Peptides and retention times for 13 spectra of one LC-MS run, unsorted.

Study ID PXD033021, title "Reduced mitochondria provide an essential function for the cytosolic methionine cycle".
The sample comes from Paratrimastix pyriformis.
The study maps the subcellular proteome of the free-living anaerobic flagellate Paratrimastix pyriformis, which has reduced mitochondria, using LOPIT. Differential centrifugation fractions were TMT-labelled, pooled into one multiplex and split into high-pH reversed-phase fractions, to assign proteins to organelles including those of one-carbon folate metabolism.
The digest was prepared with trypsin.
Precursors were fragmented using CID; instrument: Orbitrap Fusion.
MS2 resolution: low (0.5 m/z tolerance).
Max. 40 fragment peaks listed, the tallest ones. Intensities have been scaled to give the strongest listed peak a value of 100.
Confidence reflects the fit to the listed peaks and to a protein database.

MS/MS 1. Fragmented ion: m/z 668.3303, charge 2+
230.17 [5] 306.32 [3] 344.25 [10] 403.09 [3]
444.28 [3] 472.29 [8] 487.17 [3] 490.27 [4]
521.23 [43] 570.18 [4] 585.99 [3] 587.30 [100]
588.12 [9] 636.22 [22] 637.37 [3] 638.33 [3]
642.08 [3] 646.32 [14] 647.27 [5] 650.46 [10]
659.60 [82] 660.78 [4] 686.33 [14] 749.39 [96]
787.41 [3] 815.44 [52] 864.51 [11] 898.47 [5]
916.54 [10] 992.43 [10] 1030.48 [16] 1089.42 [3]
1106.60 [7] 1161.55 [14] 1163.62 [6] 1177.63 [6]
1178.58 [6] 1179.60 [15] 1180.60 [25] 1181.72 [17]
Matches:
1) [TMT6plex]-NQDVETNMR (99%)
Marked peaks: 306.32 y2 | 344.25 b1 | 444.28 a2 | 472.29 b2 | 521.23 y4 | 570.18 b3-NH3 | 587.30 b3 | 588.12 b3 isotope | 650.46 y5 | 659.60 parent-H2O(2+) | 686.33 b4 | 749.39 y6 | 787.41 a5 | 815.44 b5 | 864.51 y7 | 898.47 b6-H2O | 916.54 b6 | 992.43 y8 | 1030.48 b7 | 1161.55 b8
Retention time: 44.6 min

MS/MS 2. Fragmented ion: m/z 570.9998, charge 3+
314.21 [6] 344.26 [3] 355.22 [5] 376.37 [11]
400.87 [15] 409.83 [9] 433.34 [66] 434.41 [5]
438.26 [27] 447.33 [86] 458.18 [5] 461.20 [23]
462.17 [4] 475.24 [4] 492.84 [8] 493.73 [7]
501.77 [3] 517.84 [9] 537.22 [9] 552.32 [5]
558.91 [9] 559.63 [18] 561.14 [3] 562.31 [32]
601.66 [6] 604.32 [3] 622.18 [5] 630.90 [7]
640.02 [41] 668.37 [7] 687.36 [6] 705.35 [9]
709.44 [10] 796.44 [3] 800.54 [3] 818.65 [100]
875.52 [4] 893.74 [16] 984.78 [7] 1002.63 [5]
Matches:
1) [TMT6plex]-QVFTLPSFEGK[TMT6plex] (99%)
Marked peaks: 355.22 y4(2+) | 376.37 y1 | 400.87 b5-H2O(2+) | 409.83 b5(2+) | 433.34 y2 | 434.41 y2 isotope | 438.26 y6-H2O(2+) | 447.33 y6(2+) | 492.84 b7-H2O(2+) | 501.77 b7(2+) | 562.31 y3 | 604.32 b3 | 630.90 b9-H2O(2+) | 640.02 b9(2+) | 687.36 b4-H2O | 705.35 b4 | 709.44 y4 | 796.44 y5 | 800.54 b5-H2O | 818.65 b5 | 875.52 y6-H2O | 893.74 y6 | 1002.63 b7
Retention time: 126.1 min

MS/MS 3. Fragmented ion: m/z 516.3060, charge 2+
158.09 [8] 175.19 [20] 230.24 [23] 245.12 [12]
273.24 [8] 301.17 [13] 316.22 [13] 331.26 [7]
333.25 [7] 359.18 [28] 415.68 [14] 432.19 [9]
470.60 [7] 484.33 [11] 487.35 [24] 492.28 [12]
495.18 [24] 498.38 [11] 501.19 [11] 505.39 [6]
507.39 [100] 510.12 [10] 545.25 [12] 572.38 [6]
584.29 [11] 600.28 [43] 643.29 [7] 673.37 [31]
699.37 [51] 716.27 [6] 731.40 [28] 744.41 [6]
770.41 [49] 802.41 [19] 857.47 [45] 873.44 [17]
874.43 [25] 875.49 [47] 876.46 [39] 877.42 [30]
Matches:
1) [TMT6plex]-EQIVASR (99%)
Marked peaks: 158.09 y1-NH3 | 175.19 y1 | 245.12 y2-NH3 | 273.24 y5(2+) | 316.22 y3-NH3 | 331.26 a1 | 333.25 y3 | 359.18 b1 | 432.19 y4 | 487.35 b2 | 507.39 parent-H2O(2+) | 545.25 y5 | 572.38 a3 | 600.28 b3 | 673.37 y6 | 699.37 b4 | 770.41 b5 | 857.47 b6
Retention time: 47.5 min

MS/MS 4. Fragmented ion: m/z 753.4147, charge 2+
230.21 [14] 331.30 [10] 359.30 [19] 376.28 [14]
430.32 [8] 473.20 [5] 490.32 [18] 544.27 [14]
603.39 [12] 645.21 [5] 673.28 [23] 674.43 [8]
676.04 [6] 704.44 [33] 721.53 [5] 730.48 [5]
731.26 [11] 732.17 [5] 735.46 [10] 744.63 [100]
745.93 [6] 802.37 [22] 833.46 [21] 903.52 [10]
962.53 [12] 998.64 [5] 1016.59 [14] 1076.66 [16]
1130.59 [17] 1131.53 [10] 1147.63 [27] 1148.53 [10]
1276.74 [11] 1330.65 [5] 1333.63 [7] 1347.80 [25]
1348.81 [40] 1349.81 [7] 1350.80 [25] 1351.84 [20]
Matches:
1) [TMT6plex]-EANEETLNK[TMT6plex] (99%)
Marked peaks: 331.30 a1 | 359.30 b1 or y1-NH3 | 376.28 y1 | 430.32 b2 | 490.32 y2 | 544.27 b3 | 603.39 y3 | 673.28 b4 | 674.43 b4 isotope | 704.44 y4 | 744.63 parent-H2O(2+) | 802.37 b5 | 833.46 y5 | 903.52 b6 | 962.53 y6 | 998.64 b7-H2O | 1016.59 b7 | 1076.66 y7 | 1130.59 b8 | 1131.53 b8 isotope | 1147.63 y8 | 1148.53 y8 isotope
Retention time: 58.4 min

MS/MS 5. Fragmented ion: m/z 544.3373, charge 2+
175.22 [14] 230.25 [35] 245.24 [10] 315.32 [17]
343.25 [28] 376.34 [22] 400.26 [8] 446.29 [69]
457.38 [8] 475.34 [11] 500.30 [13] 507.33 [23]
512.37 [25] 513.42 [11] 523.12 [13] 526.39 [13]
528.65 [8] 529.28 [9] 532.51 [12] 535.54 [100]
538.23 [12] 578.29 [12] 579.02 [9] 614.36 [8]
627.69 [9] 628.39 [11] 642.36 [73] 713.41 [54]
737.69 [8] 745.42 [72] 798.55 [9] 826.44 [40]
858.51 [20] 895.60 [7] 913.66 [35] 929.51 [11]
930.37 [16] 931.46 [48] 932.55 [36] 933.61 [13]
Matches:
1) [TMT6plex]-IGLEAISR (99%)
Marked peaks: 175.22 y1 | 315.32 a1 | 343.25 b1 | 400.26 b2 | 446.29 y4 | 535.54 parent-H2O(2+) | 614.36 a4 | 642.36 b4 | 713.41 b5 | 745.42 y7 | 798.55 a6 | 826.44 b6 | 895.60 b7-H2O | 913.66 b7
Retention time: 88.6 min

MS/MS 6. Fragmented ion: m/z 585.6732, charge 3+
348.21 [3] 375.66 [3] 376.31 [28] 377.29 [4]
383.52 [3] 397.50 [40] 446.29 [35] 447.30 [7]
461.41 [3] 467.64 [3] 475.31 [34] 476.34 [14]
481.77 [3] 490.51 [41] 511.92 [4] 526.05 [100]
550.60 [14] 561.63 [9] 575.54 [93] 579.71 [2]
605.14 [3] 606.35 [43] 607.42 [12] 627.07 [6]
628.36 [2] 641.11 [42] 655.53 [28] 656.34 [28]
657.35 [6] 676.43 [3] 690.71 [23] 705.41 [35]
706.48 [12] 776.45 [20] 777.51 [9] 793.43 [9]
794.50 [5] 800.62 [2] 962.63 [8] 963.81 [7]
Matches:
1) [TMT6plex]-TDPIHWAVMVK[TMT6plex] (99%)
Marked peaks: 376.31 y1 | 377.29 y1 isotope | 397.50 b5(2+) | 446.29 b2 | 447.30 b2 isotope | 475.31 y2 | 476.34 y2 isotope | 490.51 b6(2+) | 526.05 b7(2+) | 550.60 y7(2+) | 575.54 b8(2+) | 606.35 y3 | 607.42 y3 isotope | 628.36 a4 | 641.11 b9(2+) | 655.53 y9(2+) | 656.34 b4 | 657.35 b4 isotope | 690.71 b10(2+) | 705.41 y4 | 706.48 y4 isotope | 776.45 y5 | 777.51 y5 isotope | 793.43 b5 | 794.50 b5 isotope | 962.63 y6
Retention time: 112.5 min

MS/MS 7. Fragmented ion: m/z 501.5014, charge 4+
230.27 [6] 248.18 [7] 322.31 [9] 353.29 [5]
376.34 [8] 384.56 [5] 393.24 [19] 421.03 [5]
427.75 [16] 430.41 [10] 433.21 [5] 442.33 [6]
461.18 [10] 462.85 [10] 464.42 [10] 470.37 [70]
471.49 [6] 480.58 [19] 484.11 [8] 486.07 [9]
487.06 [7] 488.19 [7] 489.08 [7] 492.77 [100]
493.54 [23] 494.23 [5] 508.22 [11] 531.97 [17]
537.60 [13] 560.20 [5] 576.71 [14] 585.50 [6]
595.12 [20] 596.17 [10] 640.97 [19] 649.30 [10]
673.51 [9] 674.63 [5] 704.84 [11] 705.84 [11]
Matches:
1) [TMT6plex]-HILEHYEEQSDAFR (99%)
Marked peaks: 322.31 y2 | 393.24 y3 | 430.41 b5(2+) | 470.37 b9(3+) | 508.22 y4 | 576.71 b7(2+) | 595.12 y5 | 640.97 b8(2+) | 704.84 b9(2+) | 705.84 y11(2+)
Retention time: 70.8 min

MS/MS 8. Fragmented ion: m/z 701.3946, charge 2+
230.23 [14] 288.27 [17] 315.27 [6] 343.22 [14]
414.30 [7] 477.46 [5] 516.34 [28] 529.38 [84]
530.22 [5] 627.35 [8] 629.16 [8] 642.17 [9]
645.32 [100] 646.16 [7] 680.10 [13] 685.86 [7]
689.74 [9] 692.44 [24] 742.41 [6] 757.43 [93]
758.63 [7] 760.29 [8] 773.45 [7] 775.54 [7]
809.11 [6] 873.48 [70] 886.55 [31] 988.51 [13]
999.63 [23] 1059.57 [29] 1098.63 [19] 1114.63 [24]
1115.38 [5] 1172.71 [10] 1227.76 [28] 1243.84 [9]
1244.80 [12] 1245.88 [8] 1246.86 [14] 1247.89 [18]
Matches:
1) [TMT6plex]-LADIDELVER (99%)
Marked peaks: 315.27 a1 | 343.22 b1 | 414.30 b2 | 516.34 y4 | 529.38 b3 | 627.35 y5-H2O | 645.32 y5 | 646.16 y5 isotope | 692.44 parent-H2O(2+) | 742.41 y6-H2O | 757.43 b5 | 758.63 b5 isotope | 760.29 y6 | 873.48 y7 | 886.55 b6 | 988.51 y8 | 999.63 b7 | 1059.57 y9 | 1098.63 b8 | 1227.76 b9
Retention time: 120.6 min

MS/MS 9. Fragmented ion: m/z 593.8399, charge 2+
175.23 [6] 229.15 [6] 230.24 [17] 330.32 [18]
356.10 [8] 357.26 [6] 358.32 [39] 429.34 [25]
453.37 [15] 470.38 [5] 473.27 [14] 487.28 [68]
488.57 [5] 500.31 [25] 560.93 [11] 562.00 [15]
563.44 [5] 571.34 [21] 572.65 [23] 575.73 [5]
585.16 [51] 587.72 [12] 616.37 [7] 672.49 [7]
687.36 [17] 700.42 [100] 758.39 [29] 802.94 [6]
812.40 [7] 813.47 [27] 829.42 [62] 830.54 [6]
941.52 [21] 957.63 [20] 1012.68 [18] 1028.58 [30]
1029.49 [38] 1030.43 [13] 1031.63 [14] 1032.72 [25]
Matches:
1) [TMT6plex]-QAAAELQAR (99%)
Marked peaks: 175.23 y1 | 229.15 y2-NH3 | 330.32 a1 | 356.10 y3-H2O | 358.32 b1 | 429.34 b2 | 470.38 y4-NH3 | 487.28 y4 | 500.31 b3 | 571.34 b4 | 585.16 parent-H2O(2+) | 616.37 y5 | 672.49 a5 | 687.36 y6 | 700.42 b5 | 758.39 y7 | 812.40 y8-NH3 | 813.47 b6 | 829.42 y8 | 830.54 y8 isotope | 941.52 b7 | 1012.68 b8
Retention time: 48.2 min

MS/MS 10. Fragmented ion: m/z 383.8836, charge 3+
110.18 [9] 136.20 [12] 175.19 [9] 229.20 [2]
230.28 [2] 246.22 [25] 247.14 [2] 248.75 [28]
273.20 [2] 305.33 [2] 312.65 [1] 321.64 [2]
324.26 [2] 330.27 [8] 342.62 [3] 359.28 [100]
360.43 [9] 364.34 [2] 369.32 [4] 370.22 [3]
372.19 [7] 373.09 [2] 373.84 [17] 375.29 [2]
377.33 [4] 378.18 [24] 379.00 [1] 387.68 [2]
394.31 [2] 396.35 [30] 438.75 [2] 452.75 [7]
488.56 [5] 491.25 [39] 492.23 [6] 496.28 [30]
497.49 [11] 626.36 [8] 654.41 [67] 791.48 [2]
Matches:
1) [TMT6plex]-FNYHLAR (99%)
Marked peaks: 110.18 Imm-H | 136.20 Imm-Y | 175.19 y1 | 246.22 y2 | 248.75 y4(2+) | 330.27 y5(2+) | 359.28 y3 | 360.43 y3 isotope | 377.33 b1 | 378.18 parent-H2O(3+) | 396.35 b4(2+) | 452.75 b5(2+) | 488.56 b6(2+) | 491.25 b2 | 492.23 b2 isotope | 496.28 y4 | 626.36 a3 | 654.41 b3 | 791.48 b4
Retention time: 60.3 min

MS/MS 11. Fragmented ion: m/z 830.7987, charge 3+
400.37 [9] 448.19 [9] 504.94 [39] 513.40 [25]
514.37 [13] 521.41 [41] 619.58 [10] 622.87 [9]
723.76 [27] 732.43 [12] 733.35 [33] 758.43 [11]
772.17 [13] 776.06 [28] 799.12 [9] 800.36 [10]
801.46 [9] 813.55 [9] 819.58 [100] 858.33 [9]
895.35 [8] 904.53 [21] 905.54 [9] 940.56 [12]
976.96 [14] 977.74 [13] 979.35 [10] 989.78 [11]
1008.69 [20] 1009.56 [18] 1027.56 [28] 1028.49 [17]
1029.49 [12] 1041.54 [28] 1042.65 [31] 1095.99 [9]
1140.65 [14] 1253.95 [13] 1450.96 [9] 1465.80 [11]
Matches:
1) [TMT6plex]-GLLPIC[Carbamidomethyl]GSPILVHQLEMVER (99%)
Marked peaks: 400.37 b2 | 513.40 b3 | 521.41 y8(2+) | 619.58 b10(2+) | 732.43 y12(2+) | 758.43 y6-H2O | 776.06 y13(2+) | 858.33 b14(2+) | 904.53 y7 | 905.54 y7 isotope | 940.56 b7 | 979.35 b16(2+) | 989.78 y17(2+) | 1027.56 b8 | 1028.49 b8 isotope | 1041.54 y8 | 1140.65 y9
Retention time: 140.8 min

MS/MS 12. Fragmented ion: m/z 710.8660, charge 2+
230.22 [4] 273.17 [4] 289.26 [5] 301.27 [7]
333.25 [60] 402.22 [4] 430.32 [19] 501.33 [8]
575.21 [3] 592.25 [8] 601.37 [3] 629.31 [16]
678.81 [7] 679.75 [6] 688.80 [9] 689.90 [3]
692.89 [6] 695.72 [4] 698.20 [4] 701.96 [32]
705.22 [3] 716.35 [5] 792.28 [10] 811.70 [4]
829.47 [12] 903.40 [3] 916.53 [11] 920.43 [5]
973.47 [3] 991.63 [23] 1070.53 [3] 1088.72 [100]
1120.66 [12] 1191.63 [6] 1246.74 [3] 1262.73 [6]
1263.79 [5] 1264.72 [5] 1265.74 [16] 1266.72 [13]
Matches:
1) [TMT6plex]-AEAQSLSGDTGR (99%)
Marked peaks: 273.17 a1 | 301.27 b1 | 333.25 y3 | 402.22 a2 | 430.32 b2 | 501.33 b3 | 575.21 y6-NH3 | 592.25 y6 | 601.37 a4 | 629.31 b4 | 701.96 parent-H2O(2+) | 705.22 y7 | 716.35 b5 | 792.28 y8 | 829.47 b6 | 903.40 y9-NH3 | 916.53 b7 | 920.43 y9 | 991.63 y10 | 1070.53 b9-H2O | 1088.72 b9 | 1120.66 y11 | 1246.74 b11
Retention time: 48.5 min

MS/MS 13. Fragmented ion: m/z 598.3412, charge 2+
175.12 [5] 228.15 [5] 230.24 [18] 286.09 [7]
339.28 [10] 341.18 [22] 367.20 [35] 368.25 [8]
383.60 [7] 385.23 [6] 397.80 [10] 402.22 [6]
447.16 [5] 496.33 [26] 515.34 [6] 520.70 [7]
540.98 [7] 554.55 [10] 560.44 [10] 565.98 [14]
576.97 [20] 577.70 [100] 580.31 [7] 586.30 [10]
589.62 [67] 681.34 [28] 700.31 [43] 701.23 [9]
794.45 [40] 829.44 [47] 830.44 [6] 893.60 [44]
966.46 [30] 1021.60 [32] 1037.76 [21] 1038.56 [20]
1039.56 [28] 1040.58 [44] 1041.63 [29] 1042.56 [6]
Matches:
1) [TMT6plex]-HENALVQR (99%)
Marked peaks: 175.12 y1 | 286.09 y2-NH3 | 339.28 a1 | 341.18 b4(2+) | 367.20 b1 | 368.25 b1 isotope | 385.23 y3-NH3 | 397.80 b5(2+) | 402.22 y3 | 447.16 b6(2+) | 496.33 b2 | 515.34 y4 | 586.30 y5 | 589.62 parent-H2O(2+) | 681.34 b4 | 700.31 y6 | 701.23 y6 isotope | 794.45 b5 | 829.44 y7 | 830.44 y7 isotope | 893.60 b6 | 1021.60 b7
Retention time: 34.0 min